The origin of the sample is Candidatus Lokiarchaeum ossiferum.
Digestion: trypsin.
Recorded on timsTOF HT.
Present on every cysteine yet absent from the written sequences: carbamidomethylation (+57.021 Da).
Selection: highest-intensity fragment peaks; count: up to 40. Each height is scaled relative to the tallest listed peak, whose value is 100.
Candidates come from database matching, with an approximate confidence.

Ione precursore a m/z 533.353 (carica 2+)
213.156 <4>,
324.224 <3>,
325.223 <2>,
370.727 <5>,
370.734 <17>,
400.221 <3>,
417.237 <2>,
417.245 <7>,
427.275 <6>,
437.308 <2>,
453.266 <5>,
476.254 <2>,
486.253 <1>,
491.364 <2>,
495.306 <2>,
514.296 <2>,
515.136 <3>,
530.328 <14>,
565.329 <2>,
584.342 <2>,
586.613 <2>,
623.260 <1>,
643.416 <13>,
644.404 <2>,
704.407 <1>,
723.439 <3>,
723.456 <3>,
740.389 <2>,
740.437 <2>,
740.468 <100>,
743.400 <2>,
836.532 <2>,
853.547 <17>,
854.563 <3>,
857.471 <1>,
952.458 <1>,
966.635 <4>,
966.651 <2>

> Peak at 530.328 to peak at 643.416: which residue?
Taking the difference yields 113.088, in agreement with leucine or isoleucine (L/I), residue mass 113.084.

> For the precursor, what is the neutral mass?
1064.691 Da [(m/z − 1.00728) × 2].

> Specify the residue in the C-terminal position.
That is arginine (R).

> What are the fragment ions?
213.156 is b2, 324.224 is int(LLP), 370.734 is y6^2+, 400.221 is y3-NH3, 417.245 is y3, 427.275 is y7^2+, 437.308 is int(LLPI), 530.328 is y4, 643.416 is y5, 723.439 is y6-NH3, 740.468 is y6, 836.532 is y7-NH3, 853.547 is y7, 966.635 is y8

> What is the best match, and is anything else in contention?
VLLPILIER (99%)

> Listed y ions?
y3, y4, y5, y6, y7 and y8.

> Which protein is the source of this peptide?
ADP-L-glycero-D-manno-heptose-6-epimerase (NEF87_004327, A0ABY6HYU7), residues 15 to 23.

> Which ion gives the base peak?
m/z 740.468 = y6; the last 6 residues (PILIER), charge 1+.